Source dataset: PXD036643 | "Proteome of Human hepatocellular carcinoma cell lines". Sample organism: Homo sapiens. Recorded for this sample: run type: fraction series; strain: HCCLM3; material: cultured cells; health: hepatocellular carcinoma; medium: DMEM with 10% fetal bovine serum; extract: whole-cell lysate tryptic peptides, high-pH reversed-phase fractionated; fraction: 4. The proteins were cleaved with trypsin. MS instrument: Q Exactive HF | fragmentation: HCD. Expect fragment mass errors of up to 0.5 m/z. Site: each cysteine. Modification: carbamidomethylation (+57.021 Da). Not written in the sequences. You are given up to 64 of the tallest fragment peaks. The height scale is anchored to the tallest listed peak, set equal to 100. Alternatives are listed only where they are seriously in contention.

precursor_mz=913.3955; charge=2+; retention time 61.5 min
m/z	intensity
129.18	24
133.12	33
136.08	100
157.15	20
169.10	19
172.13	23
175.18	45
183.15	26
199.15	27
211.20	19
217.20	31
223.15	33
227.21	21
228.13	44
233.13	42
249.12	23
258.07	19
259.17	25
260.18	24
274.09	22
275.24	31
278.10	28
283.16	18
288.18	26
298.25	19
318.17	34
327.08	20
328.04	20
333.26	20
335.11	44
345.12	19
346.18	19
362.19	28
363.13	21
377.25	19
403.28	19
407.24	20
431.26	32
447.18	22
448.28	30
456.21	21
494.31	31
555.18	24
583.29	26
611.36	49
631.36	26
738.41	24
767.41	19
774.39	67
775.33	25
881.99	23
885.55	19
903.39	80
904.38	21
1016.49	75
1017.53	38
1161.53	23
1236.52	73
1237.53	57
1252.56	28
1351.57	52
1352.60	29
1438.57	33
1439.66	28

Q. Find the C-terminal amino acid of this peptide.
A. R, arginine.

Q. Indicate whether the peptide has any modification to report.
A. No, none.

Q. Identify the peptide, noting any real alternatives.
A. INCSDGYIEYYICR, probability 0.99

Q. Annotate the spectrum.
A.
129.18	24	unassigned
133.12	33	unassigned
136.08	100	immonium Y
157.15	20	y(1)-H2O
169.10	19	unassigned
172.13	23	unassigned
175.18	45	y(1)
183.15	26	unassigned
199.15	27	unassigned
211.20	19	b(2)-NH3
217.20	31	unassigned
223.15	33	unassigned
227.21	21	unassigned
228.13	44	b(2)
233.13	42	unassigned
249.12	23	unassigned
258.07	19	unassigned
259.17	25	unassigned
260.18	24	unassigned
274.09	22	unassigned
275.24	31	unassigned
278.10	28	unassigned
283.16	18	unassigned
288.18	26	unassigned
298.25	19	unassigned
318.17	34	unassigned
327.08	20	unassigned
328.04	20	unassigned
333.26	20	unassigned
335.11	44	y(2)
345.12	19	unassigned
346.18	19	unassigned
362.19	28	unassigned
363.13	21	unassigned
377.25	19	unassigned
403.28	19	unassigned
407.24	20	unassigned
431.26	32	unassigned
447.18	22	a(4)
448.28	30	y(3)
456.21	21	unassigned
494.31	31	unassigned
555.18	24	unassigned
583.29	26	unassigned
611.36	49	y(4)
631.36	26	unassigned
738.41	24	unassigned
767.41	19	unassigned
774.39	67	y(5)
775.33	25	y(5) 13C
881.99	23	unassigned
885.55	19	unassigned
903.39	80	y(6)
904.38	21	unassigned
1016.49	75	y(7)
1017.53	38	y(7) 13C
1161.53	23	y(8)-H2O
1236.52	73	y(9)
1237.53	57	y(9) 13C
1252.56	28	unassigned
1351.57	52	y(10)
1352.60	29	y(10) 13C
1438.57	33	y(11)
1439.66	28	y(11) 13C

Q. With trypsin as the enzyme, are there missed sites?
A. Count: 0.

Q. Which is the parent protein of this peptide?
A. Phospholipid phosphatase 1 (PLPP1, O14494), residues 141 to 154.